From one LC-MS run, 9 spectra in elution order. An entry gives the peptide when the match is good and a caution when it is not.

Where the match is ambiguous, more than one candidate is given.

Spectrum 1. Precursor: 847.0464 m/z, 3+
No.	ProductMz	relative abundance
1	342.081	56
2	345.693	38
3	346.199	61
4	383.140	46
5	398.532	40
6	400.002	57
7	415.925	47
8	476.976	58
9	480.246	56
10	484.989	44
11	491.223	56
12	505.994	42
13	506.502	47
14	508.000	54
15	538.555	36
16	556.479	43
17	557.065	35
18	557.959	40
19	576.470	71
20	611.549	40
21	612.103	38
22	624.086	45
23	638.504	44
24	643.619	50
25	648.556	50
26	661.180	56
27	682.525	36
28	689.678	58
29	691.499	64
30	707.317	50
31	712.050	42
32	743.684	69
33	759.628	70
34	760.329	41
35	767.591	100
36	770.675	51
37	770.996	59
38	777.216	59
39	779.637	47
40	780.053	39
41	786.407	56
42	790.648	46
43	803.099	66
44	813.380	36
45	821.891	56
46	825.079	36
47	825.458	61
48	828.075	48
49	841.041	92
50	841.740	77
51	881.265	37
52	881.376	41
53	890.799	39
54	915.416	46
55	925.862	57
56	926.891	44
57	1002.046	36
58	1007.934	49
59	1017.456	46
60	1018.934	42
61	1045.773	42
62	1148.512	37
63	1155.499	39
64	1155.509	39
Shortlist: {"TKDYQDFQHLDNDNDHHQLR": 0.60}
Assignments:
345.693,y5++
491.223,b4-NH3
841.041,p-H2O+++
881.376,b7-NH3
1007.934,y16-NH3++
1017.456,y8-NH3
1148.512,y9
1155.499,y18++

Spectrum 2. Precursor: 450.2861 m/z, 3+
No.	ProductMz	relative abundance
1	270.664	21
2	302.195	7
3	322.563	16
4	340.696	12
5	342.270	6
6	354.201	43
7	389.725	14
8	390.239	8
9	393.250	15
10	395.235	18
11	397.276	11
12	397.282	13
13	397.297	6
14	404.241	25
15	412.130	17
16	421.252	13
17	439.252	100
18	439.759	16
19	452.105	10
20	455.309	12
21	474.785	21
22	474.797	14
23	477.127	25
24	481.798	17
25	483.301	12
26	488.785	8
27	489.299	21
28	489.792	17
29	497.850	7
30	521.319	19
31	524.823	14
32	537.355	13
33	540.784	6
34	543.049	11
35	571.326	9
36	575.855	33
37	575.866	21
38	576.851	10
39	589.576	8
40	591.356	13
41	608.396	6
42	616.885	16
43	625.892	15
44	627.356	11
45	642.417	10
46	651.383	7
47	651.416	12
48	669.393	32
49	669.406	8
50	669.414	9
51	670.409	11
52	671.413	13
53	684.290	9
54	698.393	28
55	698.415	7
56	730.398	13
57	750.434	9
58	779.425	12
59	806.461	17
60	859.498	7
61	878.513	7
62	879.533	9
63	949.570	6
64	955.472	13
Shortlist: {"VVARGVSHAVLLK": 0.99}
Explained intensity: 22%
Assignments:
397.282,int AVLL
421.252,int HAVL
439.252,b9++
455.309,a5
483.301,b5
488.785,b10++
575.855,y11++
669.406,b7
806.461,b8

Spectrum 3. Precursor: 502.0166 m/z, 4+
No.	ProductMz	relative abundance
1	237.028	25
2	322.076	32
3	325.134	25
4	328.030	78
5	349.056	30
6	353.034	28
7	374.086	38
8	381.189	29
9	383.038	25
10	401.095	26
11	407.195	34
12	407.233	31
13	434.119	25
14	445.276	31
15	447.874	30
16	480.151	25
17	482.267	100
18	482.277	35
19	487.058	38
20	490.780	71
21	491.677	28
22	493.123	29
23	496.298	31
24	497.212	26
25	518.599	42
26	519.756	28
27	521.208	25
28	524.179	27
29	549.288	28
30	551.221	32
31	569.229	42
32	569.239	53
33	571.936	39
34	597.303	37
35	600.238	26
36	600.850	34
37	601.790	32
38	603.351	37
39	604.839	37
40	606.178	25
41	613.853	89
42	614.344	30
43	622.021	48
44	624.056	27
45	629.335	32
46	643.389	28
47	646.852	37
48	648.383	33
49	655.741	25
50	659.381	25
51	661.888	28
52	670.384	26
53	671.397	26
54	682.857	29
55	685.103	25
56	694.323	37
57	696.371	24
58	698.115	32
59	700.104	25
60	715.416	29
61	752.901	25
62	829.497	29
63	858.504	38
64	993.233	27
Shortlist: {"EHSQSPLFVGKVVDPTHK": 0.90}
Explained intensity: 25%
Assignments:
325.134,b6-NH3++
381.189,b7-H2O++
482.267,y4
490.780,y9++
551.221,b5-H2O
569.229,b5
597.303,y5
604.839,y11-H2O++
613.853,y11++
661.888,y12-NH3++
670.384,y12++
696.371,y6

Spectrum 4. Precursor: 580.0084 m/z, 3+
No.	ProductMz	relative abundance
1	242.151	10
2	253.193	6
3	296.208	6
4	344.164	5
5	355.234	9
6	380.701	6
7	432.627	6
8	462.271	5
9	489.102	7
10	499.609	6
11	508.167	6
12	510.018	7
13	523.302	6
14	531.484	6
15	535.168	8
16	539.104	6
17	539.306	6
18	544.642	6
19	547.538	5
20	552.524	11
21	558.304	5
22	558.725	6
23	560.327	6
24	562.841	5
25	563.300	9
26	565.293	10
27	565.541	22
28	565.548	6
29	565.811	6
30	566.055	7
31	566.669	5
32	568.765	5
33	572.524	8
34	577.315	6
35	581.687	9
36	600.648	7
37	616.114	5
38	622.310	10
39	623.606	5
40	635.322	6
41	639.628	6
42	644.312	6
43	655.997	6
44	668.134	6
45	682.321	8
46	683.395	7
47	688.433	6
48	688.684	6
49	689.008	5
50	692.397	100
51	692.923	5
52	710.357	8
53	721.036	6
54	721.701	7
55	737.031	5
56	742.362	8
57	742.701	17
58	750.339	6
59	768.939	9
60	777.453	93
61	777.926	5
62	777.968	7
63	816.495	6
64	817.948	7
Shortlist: {"AIGLPEDLIQKGKDIK": 0.90}
Explained intensity: 38%
Assignments:
242.151,b3
355.234,b4
683.395,y12-H2O++
688.433,y6
692.397,y12++
768.939,y14-NH3++
777.453,y14++
816.495,y7

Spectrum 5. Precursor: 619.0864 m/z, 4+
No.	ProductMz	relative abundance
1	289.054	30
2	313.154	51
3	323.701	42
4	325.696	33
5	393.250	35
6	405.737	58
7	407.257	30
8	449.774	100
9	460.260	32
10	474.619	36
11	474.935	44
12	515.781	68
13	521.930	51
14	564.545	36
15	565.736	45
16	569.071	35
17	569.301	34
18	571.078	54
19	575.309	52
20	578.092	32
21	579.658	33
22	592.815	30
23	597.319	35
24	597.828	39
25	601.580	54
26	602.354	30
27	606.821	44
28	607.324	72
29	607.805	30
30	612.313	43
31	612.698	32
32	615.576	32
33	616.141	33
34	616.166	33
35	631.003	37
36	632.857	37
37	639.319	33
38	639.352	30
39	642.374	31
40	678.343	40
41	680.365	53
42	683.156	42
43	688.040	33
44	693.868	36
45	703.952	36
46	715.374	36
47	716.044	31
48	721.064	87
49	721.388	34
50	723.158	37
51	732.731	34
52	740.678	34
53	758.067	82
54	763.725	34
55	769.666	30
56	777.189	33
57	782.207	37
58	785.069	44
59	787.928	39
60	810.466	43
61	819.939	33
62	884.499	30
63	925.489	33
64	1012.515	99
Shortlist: {"ALQQEHKAEIITVSDGRGVKFF": 0.90}
Explained intensity: 19%
Assignments:
313.154,y2
405.737,y7++
597.828,y11-H2O++
606.821,y11++
721.064,b20+++
763.725,y20+++
810.466,y7
819.939,y15++
925.489,y8
1012.515,y9

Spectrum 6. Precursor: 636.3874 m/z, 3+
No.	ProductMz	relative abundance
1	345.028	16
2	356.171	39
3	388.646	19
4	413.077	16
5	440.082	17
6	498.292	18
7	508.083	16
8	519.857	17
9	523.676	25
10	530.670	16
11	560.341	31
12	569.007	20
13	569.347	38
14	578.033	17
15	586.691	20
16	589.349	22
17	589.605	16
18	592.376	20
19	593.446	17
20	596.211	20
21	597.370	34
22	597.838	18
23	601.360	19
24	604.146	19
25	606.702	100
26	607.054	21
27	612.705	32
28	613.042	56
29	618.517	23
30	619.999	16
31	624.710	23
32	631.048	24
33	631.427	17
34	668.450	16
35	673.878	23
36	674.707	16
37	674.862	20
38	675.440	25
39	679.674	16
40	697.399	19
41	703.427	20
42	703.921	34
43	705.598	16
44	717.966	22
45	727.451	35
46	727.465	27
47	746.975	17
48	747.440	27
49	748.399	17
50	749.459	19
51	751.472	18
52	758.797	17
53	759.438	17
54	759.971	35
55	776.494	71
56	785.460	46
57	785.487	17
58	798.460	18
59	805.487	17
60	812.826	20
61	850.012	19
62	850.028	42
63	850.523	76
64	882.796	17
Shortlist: {"AHFVLSKRGPLAKIWLA": 0.90}
Explained intensity: 23%
Assignments:
356.171,b3
612.705,y16+++
613.042,y16+++ 13C
703.427,b13++
759.971,b14++
776.494,y14++
850.028,y15++
850.523,y15++ 13C

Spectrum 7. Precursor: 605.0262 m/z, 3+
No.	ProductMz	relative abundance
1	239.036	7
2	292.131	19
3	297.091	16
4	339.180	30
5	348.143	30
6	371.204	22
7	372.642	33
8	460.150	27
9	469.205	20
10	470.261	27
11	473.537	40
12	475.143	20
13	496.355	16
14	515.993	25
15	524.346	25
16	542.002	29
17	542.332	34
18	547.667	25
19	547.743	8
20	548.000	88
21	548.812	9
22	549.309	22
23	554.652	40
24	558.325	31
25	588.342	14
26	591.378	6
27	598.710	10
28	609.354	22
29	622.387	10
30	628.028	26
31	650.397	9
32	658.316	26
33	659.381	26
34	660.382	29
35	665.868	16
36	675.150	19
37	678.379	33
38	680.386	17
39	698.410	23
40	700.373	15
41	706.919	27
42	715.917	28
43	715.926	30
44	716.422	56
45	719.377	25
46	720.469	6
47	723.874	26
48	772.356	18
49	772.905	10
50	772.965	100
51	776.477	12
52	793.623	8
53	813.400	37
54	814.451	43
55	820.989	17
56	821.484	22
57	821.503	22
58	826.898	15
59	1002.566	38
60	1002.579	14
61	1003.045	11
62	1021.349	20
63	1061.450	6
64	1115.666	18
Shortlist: {"ATPLLTTLPEKVRNFL": 0.90}
Explained intensity: 18%
Assignments:
547.667,y14+++
549.309,y4
558.325,y9++
659.381,y11++
680.386,b7-H2O
698.410,b7
706.919,y12-H2O++
715.926,y12++
776.477,y6
820.989,y14++
821.484,y14++ 13C
1002.579,y8
1115.666,y9

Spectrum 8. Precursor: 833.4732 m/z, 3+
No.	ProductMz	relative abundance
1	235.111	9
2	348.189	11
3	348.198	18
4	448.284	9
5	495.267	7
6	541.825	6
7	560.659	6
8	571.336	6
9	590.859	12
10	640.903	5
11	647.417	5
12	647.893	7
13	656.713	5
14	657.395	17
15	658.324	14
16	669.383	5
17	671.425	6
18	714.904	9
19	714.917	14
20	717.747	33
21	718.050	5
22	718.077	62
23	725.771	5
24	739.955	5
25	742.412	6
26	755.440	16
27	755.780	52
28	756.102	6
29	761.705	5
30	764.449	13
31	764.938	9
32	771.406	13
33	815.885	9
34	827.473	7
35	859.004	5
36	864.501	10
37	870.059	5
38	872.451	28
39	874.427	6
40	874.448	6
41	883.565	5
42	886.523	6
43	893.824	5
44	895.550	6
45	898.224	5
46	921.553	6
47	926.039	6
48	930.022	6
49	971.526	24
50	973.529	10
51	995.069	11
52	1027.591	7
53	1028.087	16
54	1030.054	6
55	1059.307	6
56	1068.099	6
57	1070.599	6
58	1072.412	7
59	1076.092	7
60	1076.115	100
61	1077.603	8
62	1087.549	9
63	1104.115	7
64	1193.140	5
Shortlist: {"SFLPGFLRVPKWVVTLYNSKF": 0.90}
Explained intensity: 51%
Assignments:
235.111,b2
348.189,b3
571.336,int PGFLR
658.324,y5
714.917,b12++
717.747,y18+++
718.077,y18+++ 13C
755.440,b13-H2O++
764.449,b13++
771.406,y6
827.473,p-H2O+++
864.501,b15++
872.451,y7
971.526,y8
1027.591,y17++
1028.087,y17++ 13C
1070.599,y9
1076.115,y18++

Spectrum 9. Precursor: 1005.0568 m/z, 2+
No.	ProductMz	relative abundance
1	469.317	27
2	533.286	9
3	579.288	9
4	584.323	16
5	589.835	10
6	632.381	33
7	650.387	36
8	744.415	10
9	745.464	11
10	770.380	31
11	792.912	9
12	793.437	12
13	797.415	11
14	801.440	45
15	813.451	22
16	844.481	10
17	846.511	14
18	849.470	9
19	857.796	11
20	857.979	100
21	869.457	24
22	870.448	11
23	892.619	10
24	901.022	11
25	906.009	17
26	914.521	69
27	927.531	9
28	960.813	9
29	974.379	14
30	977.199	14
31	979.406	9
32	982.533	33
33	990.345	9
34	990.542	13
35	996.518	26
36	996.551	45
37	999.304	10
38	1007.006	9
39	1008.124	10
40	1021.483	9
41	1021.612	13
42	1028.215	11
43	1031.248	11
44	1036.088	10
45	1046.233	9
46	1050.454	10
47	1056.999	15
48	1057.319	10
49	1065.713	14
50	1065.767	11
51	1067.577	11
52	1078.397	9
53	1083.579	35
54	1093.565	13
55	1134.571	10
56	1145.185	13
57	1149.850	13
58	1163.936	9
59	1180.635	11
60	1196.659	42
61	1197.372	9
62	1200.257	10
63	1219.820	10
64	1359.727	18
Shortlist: {"(ac)-ANSLRGEVLTLYKNLLY": 0.99}
Explained intensity: 50%
Assignments:
469.317,int KNLL
533.286,b10-H2O++
589.835,b11-H2O++
650.387,y5
744.415,b13++
770.380,b7
801.440,b14++
813.451,y6
849.470,b15-NH3++
857.979,b15++
906.009,b16-NH3++
914.521,b16++
982.533,b9
996.551,p-NH3++
1083.579,b10
1196.659,b11
1359.727,b12

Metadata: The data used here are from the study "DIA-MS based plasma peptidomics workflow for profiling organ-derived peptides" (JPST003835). The analysed material came from Mus musculus. Sample conditions: material: liver; extract: endogenous peptide extract. Sample preparation did not include digestion with a protease. For these measurements the instrument was timsTOF HT.